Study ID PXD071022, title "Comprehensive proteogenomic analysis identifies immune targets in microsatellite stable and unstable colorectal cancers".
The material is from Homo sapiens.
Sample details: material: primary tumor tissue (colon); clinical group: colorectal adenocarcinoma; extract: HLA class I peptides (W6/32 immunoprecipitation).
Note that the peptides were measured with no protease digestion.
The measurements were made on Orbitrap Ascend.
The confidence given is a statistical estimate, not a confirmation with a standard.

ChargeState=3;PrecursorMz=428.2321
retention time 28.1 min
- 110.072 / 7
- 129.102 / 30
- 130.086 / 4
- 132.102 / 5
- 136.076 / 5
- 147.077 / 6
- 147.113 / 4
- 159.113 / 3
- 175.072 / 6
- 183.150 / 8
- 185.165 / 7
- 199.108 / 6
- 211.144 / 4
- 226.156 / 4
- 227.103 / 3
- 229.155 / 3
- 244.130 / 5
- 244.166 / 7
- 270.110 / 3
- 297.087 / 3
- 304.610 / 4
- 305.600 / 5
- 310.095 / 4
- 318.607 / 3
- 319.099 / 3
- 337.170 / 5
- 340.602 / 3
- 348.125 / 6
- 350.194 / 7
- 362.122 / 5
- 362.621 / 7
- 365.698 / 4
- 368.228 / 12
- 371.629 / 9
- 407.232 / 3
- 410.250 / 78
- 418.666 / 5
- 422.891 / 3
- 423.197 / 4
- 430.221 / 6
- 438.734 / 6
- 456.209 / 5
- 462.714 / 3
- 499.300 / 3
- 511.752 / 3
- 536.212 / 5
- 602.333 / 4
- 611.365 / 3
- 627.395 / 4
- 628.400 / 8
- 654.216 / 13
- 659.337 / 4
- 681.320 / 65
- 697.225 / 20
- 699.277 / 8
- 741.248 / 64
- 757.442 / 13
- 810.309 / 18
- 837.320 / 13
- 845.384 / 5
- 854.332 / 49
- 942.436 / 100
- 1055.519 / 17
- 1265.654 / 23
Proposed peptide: KVLPGDHEYPK
Confidence in the match: 0.98
Chemical formula: C59H91N15O17
Monoisotopic mass: 1281.6717 Da
Intensity explained: 31%
Cleavages seen: 7 of 10
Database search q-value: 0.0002
Protein match: Trafficking protein particle complex subunit 11 (TRAPPC11, Q7Z392)
Position in protein: 54-64
Taxon: Homo sapiens
Observed mass: 1281.674 Da
Stretches of unproven order: K1-V2, G5-D6, H7-E8
Matched peaks: {"imm H": 110.072, "y_1-H2O": 129.102, "y_1-NH3": 130.086, "imm Y": 136.076, "y_1": 147.113, "b_2-NH3": 211.144, "y_2-H2O": 226.156, "y_2": 244.166, "internal PGD": 270.110, "y_5^2": 337.170, "b_7-NH3^2": 365.698, "y_3": 407.232, "y_7^2": 423.197, "b_8-NH3^2": 430.221, "b_8^2": 438.734, "y_8-H2O^2": 462.714, "b_9-NH3^2": 511.752, "internal PGDHE": 536.212, "internal PGDHEY": 699.277, "y_7": 845.384, "y_8": 942.436, "y_9": 1055.519}